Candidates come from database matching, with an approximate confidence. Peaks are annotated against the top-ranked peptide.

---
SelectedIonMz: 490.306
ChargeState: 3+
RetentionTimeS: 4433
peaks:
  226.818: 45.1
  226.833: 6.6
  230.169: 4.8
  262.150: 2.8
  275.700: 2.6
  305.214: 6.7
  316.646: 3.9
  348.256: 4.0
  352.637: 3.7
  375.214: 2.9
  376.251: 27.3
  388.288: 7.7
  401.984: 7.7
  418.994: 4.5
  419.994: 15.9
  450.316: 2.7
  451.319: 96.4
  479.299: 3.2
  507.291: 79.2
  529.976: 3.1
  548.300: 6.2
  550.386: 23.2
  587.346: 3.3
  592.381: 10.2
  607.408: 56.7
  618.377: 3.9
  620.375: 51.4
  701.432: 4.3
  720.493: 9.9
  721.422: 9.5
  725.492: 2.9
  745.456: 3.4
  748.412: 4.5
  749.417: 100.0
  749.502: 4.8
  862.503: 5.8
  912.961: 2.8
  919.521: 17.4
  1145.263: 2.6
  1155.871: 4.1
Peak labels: 275.700 y2++, 305.214 tag ion, 348.256 a1, 376.251 b1, 451.319 y1, 479.299 a2, 507.291 b2, 550.386 y2, 592.381 a3, 607.408 y3, 620.375 b3, 720.493 y4, 721.422 a4, 749.417 b4, 862.503 b5, 919.521 b6
Match: [TMTpro]-AMIELGVK[TMTpro] - 99%
Mods: a TMTpro tag on the N-terminus and a TMTpro tag on K8; Elemental formula: C54[13C]14H119N11[15N]4O17S; Calculated mass: 1467.8980 Da; Bond coverage: 7 of 7; Source protein: DNA ligase (ligA, Q6MRL9); Protein's organism: Bdellovibrio bacteriovorus

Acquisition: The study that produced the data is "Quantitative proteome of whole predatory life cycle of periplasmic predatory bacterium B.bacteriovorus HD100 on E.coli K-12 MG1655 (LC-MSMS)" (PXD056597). The sample comes from Bdellovibrio bacteriovorus HD100. Conditions of this sample: strain: HD100 and K-12 MG1655; material: cell pellet; genotype: wild type; medium: Ca/HEPES buffer. Enzyme used for proteolysis: trypsin. Instrument used: Orbitrap Fusion Lumos.